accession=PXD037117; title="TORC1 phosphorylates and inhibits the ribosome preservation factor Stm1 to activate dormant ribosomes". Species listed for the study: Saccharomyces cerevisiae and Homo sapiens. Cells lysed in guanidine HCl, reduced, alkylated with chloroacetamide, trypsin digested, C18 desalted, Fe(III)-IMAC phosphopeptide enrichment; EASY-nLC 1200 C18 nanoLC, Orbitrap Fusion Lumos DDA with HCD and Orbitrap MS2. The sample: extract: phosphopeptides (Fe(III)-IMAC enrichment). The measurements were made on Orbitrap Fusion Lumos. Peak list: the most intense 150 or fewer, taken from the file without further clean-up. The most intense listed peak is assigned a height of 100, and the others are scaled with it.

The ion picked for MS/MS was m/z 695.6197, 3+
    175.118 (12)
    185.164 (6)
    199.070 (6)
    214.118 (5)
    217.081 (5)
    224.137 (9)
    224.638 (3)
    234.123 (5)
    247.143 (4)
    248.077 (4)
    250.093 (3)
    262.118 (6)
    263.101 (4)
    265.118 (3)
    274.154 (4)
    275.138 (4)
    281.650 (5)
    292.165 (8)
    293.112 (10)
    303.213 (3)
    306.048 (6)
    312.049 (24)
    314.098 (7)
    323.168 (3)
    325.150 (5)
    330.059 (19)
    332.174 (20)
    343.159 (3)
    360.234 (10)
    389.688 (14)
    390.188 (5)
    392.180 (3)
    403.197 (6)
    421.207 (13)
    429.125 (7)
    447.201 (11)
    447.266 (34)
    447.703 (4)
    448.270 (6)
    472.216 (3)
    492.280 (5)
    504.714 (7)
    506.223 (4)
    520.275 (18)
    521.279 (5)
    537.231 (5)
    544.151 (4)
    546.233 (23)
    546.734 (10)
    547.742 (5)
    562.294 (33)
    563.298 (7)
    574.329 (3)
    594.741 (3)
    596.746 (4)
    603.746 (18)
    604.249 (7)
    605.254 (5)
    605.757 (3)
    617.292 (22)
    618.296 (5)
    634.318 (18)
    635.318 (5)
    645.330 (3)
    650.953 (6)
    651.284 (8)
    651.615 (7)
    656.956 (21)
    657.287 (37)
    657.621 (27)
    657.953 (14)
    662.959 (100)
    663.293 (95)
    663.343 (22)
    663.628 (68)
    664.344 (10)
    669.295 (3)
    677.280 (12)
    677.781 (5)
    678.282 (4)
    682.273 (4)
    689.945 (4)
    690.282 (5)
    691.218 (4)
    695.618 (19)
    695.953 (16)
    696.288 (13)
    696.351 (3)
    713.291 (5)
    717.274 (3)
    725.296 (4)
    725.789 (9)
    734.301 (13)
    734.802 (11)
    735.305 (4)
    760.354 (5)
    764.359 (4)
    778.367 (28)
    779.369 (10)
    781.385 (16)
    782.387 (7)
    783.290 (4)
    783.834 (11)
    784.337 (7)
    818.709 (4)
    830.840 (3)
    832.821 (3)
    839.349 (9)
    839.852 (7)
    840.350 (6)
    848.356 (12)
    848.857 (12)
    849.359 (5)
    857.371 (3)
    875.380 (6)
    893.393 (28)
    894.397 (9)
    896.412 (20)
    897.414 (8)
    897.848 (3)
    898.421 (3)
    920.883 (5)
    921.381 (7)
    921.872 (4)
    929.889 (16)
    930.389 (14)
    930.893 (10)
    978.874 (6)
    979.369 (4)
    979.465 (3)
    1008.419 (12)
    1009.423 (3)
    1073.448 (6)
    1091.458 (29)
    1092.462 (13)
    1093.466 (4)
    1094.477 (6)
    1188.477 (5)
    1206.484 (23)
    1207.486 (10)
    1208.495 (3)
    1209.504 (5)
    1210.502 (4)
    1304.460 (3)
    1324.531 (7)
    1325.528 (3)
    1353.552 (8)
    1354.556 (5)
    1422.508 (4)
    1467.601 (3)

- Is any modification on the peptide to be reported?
  Yes. The peptide carries the following: phosphorylation on T8.

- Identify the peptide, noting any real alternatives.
  KYEVNFDT(+79.97)DDDTDSGKR (high)

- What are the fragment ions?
  175.118: y1
199.070: int(DT-18)
214.118: int(VN)
217.081: int(DT)
224.137: y4(2+)
224.638: y4(2+) 13C
234.123: int(NF-28)
262.118: int(NF)
263.101: int(FD)
265.118: int(YE-28)
274.154: b2-18
275.138: b2-17
281.650: y5(2+)
292.165: b2
293.112: int(YE)
303.213: y2
323.168: y6-18(2+)
325.150: int(EVN-18)
332.174: y6(2+)
343.159: int(EVN)
360.234: y3
389.688: y7(2+)
390.188: y7(2+) 13C
392.180: int(YEV)
403.197: b3-18
421.207: b3
447.201: y8(2+)
447.266: y4
447.703: y8(2+) 13C
448.270: y4 13C
492.280: a4
504.714: y9(2+)
506.223: int(YEVN)
520.275: b4
521.279: b4 13C
546.233: y10-98(2+)
546.734: y10-98(2+) 13C
562.294: y5
563.298: y5 13C
603.746: y11-98(2+)
604.249: y11-98(2+) 13C
617.292: b5-17
618.296: b5-17 13C
634.318: b5
635.318: b5 13C
645.330: y6-18
662.959: parent-98(3+)
663.293: parent-98(3+) 13C
663.343: y6
663.628: parent-98(3+) 13C2
664.344: y6 13C
677.280: y12-98(2+)
677.781: y12-98(2+) 13C
678.282: y12-98(2+) 13C2
689.945: parent-17(3+)
690.282: parent-17(3+) 13C
695.618: parent(3+)
695.953: parent(3+) 13C
696.288: parent(3+) 13C2
713.291: b12-98(2+)
734.301: y13-98(2+)
734.802: y13-98(2+) 13C
735.305: y13-98(2+) 13C2
760.354: y7-18
764.359: b6-17
778.367: y7
779.369: y7 13C
781.385: b6
782.387: b6 13C
783.290: y13(2+)
783.834: y14-98(2+)
784.337: y14-98(2+) 13C
832.821: y14(2+)
848.356: y15-98(2+)
848.857: y15-98(2+) 13C
849.359: y15-98(2+) 13C2
875.380: y8-18
893.393: y8
894.397: y8 13C
896.412: b7
897.414: b7 13C
898.421: b7 13C2
929.889: y16-98(2+)
930.389: y16-98(2+) 13C
930.893: y16-98(2+) 13C2
978.874: y16(2+)
979.369: y16(2+) 13C
1008.419: y9
1009.423: y9 13C
1091.458: y10-98
1092.462: y10-98 13C
1093.466: y10-98 13C2
1094.477: b9-98
1206.484: y11-98
1207.486: y11-98 13C
1208.495: y11-98 13C2
1209.504: b10-98
1210.502: b10-98 13C
1304.460: y11
1324.531: b11-98
1325.528: b11-98 13C
1353.552: y12-98
1354.556: y12-98 13C
1422.508: b11
1467.601: y13-98

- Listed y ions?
  y1, y2, y3, y4, y5, y6, y7, y8, y9, y11, y13, y14 and y16.

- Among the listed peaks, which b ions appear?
  b2, b3, b4, b5, b6, b7 and b11.

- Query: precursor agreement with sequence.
  The computed m/z is 695.6197; the error is therefore 0.0 ppm.

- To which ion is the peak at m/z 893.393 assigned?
  The ion y8 gives the peak at m/z 893.393; it corresponds to the last 8 residues (DDTDSGKR), charge 1+.